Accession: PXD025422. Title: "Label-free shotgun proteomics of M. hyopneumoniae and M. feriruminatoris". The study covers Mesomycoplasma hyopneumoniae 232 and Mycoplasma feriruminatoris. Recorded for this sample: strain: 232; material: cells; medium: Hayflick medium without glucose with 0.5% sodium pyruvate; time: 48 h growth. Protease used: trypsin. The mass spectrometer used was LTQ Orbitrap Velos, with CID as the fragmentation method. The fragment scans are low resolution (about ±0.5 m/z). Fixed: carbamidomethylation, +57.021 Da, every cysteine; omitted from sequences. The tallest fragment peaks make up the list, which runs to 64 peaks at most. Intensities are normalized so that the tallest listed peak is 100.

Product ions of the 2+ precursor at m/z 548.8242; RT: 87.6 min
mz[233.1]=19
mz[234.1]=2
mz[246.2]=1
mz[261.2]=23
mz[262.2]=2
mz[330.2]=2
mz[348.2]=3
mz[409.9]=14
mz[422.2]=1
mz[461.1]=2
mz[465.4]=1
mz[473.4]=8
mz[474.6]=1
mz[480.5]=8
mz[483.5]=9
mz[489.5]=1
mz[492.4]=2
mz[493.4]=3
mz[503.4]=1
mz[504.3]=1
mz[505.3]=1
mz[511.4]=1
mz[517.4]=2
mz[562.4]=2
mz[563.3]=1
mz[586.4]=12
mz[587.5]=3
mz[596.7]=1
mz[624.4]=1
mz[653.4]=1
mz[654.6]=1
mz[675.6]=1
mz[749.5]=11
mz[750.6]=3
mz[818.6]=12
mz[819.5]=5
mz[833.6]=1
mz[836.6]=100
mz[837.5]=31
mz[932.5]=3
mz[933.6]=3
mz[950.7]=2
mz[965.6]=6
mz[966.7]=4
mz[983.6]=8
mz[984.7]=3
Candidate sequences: {"IFSYLNLVK": "99%"}
PTMs: none
Explained intensity: 87%
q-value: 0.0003
Protein: Transmembrane protein (mhp404, Q600Q1)
Position in protein: 377-385
Precursor neutral mass: 1095.634 Da
Peak identities:
mz[233.1]=19 (a2)
mz[234.1]=2 (unassigned)
mz[246.2]=1 (y2)
mz[261.2]=23 (b2)
mz[262.2]=2 (unassigned)
mz[330.2]=2 (unassigned)
mz[348.2]=3 (b3)
mz[409.9]=14 (y7-H2O++)
mz[422.2]=1 (unassigned)
mz[461.1]=2 (unassigned)
mz[465.4]=1 (unassigned)
mz[473.4]=8 (y4)
mz[474.6]=1 (unassigned)
mz[480.5]=8 (unassigned)
mz[483.5]=9 (y8-H2O++)
mz[489.5]=1 (unassigned)
mz[492.4]=2 (y8++)
mz[493.4]=3 (b4-H2O)
mz[503.4]=1 (unassigned)
mz[504.3]=1 (unassigned)
mz[505.3]=1 (unassigned)
mz[511.4]=1 (unassigned)
mz[517.4]=2 (unassigned)
mz[562.4]=2 (unassigned)
mz[563.3]=1 (unassigned)
mz[586.4]=12 (y5)
mz[587.5]=3 (y5 isotope)
mz[596.7]=1 (unassigned)
mz[624.4]=1 (unassigned)
mz[653.4]=1 (unassigned)
mz[654.6]=1 (unassigned)
mz[675.6]=1 (unassigned)
mz[749.5]=11 (y6)
mz[750.6]=3 (y6 isotope)
mz[818.6]=12 (y7-H2O)
mz[819.5]=5 (unassigned)
mz[833.6]=1 (unassigned)
mz[836.6]=100 (y7)
mz[837.5]=31 (y7 isotope)
mz[932.5]=3 (b8-H2O)
mz[933.6]=3 (b8-NH3)
mz[950.7]=2 (unassigned)
mz[965.6]=6 (y8-H2O)
mz[966.7]=4 (y8-H2O isotope)
mz[983.6]=8 (y8)
mz[984.7]=3 (y8 isotope)